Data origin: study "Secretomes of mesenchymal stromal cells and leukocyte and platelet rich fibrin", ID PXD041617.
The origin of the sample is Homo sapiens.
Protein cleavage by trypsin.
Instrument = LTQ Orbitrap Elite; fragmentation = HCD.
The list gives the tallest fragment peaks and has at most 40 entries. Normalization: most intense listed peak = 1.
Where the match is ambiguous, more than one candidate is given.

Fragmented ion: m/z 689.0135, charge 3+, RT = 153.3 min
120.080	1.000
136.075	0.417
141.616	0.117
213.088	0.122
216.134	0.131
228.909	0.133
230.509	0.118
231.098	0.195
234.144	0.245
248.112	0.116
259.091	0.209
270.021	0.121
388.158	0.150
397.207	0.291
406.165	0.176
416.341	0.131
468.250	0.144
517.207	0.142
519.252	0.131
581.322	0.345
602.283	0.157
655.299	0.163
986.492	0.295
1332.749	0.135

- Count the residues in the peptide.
  Its length is 17 residues.

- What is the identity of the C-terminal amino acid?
  Lysine (K)

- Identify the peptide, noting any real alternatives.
  EEFLTAFLQNYQLAYSK
P(correct): 0.99

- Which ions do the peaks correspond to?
  imm. F 120.08
imm. Y 136.08
y5 581.32
y8 986.49
y3 397.21
y2 234.14
b2 259.09
a2 231.10
b3 406.17
b5-H2O 602.28
y4 468.25
b4 519.25
y2-H2O 216.13

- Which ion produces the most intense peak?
  The ion observed at m/z 120.080 is imm. F. It represents the immonium ion of phenylalanine.

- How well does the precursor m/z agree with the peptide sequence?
  The computed m/z is 689.0141; the error is therefore -0.8 ppm.